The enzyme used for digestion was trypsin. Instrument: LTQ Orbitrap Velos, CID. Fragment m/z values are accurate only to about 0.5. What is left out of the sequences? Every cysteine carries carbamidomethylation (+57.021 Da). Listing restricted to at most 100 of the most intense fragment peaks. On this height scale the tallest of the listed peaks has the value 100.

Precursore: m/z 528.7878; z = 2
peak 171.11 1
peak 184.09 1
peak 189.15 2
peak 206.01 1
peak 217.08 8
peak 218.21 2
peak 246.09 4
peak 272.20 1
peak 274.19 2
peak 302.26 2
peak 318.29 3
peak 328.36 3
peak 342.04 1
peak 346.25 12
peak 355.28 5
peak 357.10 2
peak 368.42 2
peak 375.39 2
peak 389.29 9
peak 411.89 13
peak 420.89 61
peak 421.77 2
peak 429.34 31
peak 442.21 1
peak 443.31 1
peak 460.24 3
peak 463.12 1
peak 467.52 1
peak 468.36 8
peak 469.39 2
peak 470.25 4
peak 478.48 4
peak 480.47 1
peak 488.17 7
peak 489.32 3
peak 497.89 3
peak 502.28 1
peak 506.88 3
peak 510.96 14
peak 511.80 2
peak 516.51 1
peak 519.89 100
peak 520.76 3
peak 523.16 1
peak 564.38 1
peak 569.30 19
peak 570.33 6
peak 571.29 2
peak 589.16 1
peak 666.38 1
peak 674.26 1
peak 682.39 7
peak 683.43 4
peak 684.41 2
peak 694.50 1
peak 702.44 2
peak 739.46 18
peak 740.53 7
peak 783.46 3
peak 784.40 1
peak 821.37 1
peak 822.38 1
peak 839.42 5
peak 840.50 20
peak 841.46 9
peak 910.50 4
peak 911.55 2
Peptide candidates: not identified
Observed mass: 1055.561 Da